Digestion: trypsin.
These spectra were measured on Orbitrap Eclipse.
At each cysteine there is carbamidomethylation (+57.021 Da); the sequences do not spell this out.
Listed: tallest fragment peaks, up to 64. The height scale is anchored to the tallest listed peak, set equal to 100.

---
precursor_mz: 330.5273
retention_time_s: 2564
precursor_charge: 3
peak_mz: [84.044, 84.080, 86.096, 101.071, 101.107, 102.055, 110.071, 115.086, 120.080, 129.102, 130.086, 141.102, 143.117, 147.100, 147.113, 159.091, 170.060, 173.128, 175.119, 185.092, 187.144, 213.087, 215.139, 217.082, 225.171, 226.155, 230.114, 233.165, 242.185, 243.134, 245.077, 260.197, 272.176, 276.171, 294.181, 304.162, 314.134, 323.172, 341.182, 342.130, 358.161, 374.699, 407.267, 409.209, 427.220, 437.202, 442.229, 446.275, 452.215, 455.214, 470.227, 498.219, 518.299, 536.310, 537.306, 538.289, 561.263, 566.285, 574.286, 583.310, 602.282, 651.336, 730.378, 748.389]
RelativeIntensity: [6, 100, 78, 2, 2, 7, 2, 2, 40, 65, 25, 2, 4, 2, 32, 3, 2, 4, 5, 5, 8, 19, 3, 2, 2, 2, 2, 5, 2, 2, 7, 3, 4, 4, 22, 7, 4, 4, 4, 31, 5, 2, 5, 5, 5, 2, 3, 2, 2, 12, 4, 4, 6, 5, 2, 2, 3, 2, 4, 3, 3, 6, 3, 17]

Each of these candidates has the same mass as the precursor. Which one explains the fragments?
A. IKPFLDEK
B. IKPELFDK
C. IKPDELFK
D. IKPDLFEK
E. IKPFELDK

C fits best. b and y ions matched to peaks: 5 for A, 6 for B, 9 for C, 6 for D and 5 for E.

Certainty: 0.99
Peak labels: Imm-E-H2O = 84.044 | Imm-K-NH3 = 84.080 | Imm-L/I = 86.096 | Imm-K = 101.107 | Imm-E = 102.055 | Imm-F = 120.080 | y1-H2O = 129.102 | y1-NH3 = 130.086 | y1 = 147.113 | b2 = 242.185 | y2-H2O = 276.171 | y2 = 294.181 | int KPD = 341.182 | int PDE = 342.130 | int DEL = 358.161 | y6^2 = 374.699 | y3 = 407.267 | int PDEL = 455.214 | int KPDE = 470.227 | y4-H2O = 518.299 | y4 = 536.310 | b5-NH3 = 566.285 | b5 = 583.310 | int PDELF = 602.282 | y5 = 651.336 | y6-H2O = 730.378 | y6 = 748.389